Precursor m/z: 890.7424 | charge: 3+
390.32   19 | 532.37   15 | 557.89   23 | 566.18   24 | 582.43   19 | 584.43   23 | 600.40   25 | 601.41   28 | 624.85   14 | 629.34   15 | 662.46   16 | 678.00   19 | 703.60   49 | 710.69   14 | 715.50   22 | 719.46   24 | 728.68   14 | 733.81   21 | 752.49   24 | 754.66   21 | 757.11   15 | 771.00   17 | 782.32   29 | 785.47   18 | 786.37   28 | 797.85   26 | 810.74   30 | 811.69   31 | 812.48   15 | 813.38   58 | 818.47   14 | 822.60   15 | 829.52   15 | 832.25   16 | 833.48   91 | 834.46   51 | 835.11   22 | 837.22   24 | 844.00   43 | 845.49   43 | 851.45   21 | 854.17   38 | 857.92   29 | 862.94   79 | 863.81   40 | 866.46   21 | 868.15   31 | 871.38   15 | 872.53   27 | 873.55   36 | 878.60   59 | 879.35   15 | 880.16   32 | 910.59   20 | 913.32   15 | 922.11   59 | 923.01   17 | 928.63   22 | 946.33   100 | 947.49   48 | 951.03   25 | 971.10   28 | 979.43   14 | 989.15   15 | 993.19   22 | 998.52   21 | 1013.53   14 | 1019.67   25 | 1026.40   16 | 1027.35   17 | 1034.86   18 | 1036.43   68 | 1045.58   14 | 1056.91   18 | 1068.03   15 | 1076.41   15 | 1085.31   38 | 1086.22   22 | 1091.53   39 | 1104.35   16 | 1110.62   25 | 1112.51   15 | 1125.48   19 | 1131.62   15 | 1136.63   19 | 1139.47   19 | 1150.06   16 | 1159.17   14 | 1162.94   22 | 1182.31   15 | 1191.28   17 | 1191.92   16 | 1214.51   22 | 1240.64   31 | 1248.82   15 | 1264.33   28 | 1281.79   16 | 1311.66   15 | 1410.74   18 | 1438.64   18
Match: INTTAVDLSNM(+15.99)GMGGFVIN(+0.98)GENAGDR
Conf.: moderate
Competing matches: INTTAVDLSNM(+15.99)GMGGFVINGEN(+0.98)AGDR (very weak); INTTAVDLSNMGM(+15.99)GGFVINGEN(+0.98)AGDR (very weak)
Precursor neutral mass: 2669.205 Da
Assignments, taking the likeliest candidate: 946.33 y(9)+ | 833.48 y(8)+ | 862.94 b(17)++ | 1036.43 y(20)++ | 878.60 y(17)++ | 922.11 y(18)++ | 813.38 b(16)++ | 834.46 y(8)+ M+1 | 947.49 y(9)+ M+1 | 1085.31 y(21)++ | 854.17 b(17)-H2O++ | 600.40 b(6)+ | 719.46 y(14)++ | 715.50 b(7)+ | 1191.28 b(24)++ | 532.37 y(5)+ | 1248.82 b(25)++ | 1045.58 y(10)+

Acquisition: Species in the dataset: Bathymodiolus thermophilus and Bathymodiolus azoricus. Sample details: material: gill tissue. Protease used: trypsin. Fragment tolerance: 0.5 m/z.